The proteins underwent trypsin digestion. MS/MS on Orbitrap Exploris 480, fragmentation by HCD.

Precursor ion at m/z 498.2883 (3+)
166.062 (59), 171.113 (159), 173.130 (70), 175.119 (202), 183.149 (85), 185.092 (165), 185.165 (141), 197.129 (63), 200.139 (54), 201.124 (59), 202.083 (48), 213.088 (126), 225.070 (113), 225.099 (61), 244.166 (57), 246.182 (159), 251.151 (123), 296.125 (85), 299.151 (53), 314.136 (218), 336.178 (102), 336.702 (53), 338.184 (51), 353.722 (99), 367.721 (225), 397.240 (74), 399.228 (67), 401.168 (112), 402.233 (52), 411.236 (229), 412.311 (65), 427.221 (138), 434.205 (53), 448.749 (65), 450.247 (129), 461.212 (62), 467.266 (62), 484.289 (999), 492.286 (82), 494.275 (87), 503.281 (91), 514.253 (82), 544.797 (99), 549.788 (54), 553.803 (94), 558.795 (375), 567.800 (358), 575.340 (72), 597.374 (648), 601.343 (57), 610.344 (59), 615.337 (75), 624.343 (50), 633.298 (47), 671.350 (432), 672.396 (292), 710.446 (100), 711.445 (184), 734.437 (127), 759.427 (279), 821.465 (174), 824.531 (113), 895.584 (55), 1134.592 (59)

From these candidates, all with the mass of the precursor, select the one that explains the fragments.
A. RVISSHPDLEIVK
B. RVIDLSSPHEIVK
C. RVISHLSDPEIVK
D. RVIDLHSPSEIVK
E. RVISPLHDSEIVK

Choose D, RVIDLHSPSEIVK.

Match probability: 0.99
Fragment matches: y2 (246.182), y5 (575.340), y6 (672.396), y6++ (336.702), y7 (759.427), y8++ (448.749), b4 (484.289), b5 (597.374), b6 (734.437), b6++ (367.721), b7 (821.465), b7++ (411.236), b9++ (503.281), b10 (1134.592), b10++ (567.800), b11++ (624.343), y10-H2O++ (553.803), y11-H2O++ (610.344), b4-NH3 (467.266), b7-H2O++ (402.233), b9-H2O++ (494.275), b10-H2O++ (558.795), b11-H2O++ (615.337), p-H2O+++ (492.286), internal SP (185.092), internal HS (225.099), internal LH (251.151), internal PSE-H2O (296.125), internal PSE (314.136), internal LHS (338.184), internal SPSE (401.168), internal PSEI (427.221)